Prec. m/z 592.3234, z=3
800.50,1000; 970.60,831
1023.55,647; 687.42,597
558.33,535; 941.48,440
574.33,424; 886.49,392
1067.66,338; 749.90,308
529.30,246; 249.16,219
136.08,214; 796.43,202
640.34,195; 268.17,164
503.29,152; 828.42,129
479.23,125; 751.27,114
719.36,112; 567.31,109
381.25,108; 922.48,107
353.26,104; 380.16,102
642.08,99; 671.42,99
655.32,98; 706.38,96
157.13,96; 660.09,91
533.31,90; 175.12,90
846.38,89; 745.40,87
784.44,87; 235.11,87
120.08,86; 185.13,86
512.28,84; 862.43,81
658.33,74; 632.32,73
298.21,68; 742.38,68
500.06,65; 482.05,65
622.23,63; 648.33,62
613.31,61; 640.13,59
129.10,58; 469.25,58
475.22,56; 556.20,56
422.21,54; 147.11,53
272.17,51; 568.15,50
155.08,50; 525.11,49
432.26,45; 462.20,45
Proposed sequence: YLSFLQHSQLPGGSLK
Probability: 0.90
Modified residues: none
Chemical formula: C82H127N21O23
Calculated monoisotopic mass: 1773.9414 Da
Error: +3.9 ppm
Bond coverage: 7 of 15
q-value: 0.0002
Taxon: Toxoplasma gondii
Order taken from the database: Y1-L2, F4-Q6, S8-Q9, P11-L15
Peak identities: 120.08 = imm(F), 129.10 = y1-H2O, 136.08 = imm(Y), 147.11 = y1, 249.16 = a2, 268.17 = int. LPG, 512.28 = y10++, 558.33 = y6, 567.31 = y11-H2O++, 671.42 = y7, 706.38 = y13++, 749.90 = y14++, 886.49 = y9, 1023.55 = y10

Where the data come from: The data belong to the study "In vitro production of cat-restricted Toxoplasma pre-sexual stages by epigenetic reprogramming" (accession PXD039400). The study's record names Homo sapiens and Toxoplasma gondii RH. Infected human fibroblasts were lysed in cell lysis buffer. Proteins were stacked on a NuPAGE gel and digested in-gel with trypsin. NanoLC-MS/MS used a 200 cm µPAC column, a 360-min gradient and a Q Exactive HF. The sample: strain: RH AP2XII-1 mAID / AP2XI-2 mAID; material: infected human foreskin fibroblast cells; genotype: AP2XII-1 and AP2XI-2 conditional double knockdown (auxin-inducible degron); treatment: indole-3-acetic acid (AP2 depletion); time: 48 h; medium: DMEM with 10% fetal bovine serum. The peptides result from digestion with trypsin. What were the spectra measured on? Q Exactive HF.